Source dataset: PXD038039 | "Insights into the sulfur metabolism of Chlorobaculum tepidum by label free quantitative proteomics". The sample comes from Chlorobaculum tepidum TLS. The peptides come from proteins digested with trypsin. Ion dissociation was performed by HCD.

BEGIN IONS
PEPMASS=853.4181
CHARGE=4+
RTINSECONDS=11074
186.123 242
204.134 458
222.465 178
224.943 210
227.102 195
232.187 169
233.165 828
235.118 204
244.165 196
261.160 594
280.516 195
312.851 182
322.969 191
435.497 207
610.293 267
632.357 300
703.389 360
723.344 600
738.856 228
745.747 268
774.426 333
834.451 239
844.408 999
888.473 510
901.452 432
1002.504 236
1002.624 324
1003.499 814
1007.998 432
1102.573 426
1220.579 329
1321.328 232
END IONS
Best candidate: NIVHEVHQDFPEIELVDMYVDNAAMQVVR, 90%
Mods: none; Chemical formula: C150H232N40O47S2; Theoretical neutral mass: 3409.6435 Da; Cleavages seen: 10 of 28; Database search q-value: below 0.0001; Source protein: 3-isopropylmalate dehydrogenase (leuB, P59028); Position in protein: 200-228; Taxon: Chlorobaculum tepidum; Precursor neutral mass: 3409.643 Da; Order not shown by the fragments: N1-F10, P11-E12, I13-E14, L15-D17, M18-Y19, M25-R29
Annotation: y5 = 632.357, y6 +A = 703.389, y7 +A = 774.426, y8 +N = 888.473, y9 +D = 1003.499, y10 +V = 1102.573, b10 2+ = 610.293, b12 2+ +PE = 723.344, b14 2+ +IE = 844.408, b17 2+ +LVD = 1007.998, internal PE = 227.102